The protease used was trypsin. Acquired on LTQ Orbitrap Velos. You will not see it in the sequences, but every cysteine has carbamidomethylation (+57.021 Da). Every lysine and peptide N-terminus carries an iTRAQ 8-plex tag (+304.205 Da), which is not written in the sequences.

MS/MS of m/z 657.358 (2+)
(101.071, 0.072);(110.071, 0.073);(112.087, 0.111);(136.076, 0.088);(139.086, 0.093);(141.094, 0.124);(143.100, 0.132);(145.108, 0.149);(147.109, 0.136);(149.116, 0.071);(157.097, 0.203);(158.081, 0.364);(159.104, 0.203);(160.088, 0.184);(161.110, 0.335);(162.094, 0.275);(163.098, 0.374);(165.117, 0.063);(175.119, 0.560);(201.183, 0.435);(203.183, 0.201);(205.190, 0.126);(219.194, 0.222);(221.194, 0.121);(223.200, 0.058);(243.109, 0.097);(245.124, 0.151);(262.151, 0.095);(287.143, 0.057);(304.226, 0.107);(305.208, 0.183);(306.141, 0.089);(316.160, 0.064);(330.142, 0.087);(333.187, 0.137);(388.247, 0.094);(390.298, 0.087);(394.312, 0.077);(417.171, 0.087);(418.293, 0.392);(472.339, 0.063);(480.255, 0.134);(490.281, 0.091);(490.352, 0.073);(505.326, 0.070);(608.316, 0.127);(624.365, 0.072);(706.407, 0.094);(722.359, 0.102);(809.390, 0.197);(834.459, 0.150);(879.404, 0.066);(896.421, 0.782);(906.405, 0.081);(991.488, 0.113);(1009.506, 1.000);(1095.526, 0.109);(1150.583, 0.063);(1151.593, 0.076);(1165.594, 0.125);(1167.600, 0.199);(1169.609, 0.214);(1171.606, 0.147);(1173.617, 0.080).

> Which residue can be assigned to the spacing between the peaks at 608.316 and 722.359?
With a residue mass of 114.043, asparagine (N) matches the gap of 114.043.

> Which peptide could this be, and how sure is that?
1. ISSNQFASR: almost certain

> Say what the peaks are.
imm(Q) (101.07); imm(R-NH3) (112.09); y1+ (175.12); y2-NH3+ (245.12); y2+ (262.15); y3-NH3+ (316.16); internal-SNQ (330.14); y3+ (333.19); a1+ (390.30); internal-SSNQ (417.17); b1+ (418.29); y4+ (480.26); b2+ (505.33); y5+ (608.32); b4+ (706.41); y6+ (722.36); y7+ (809.39); b5+ (834.46); y8-NH3+ (879.40); y8+ (896.42)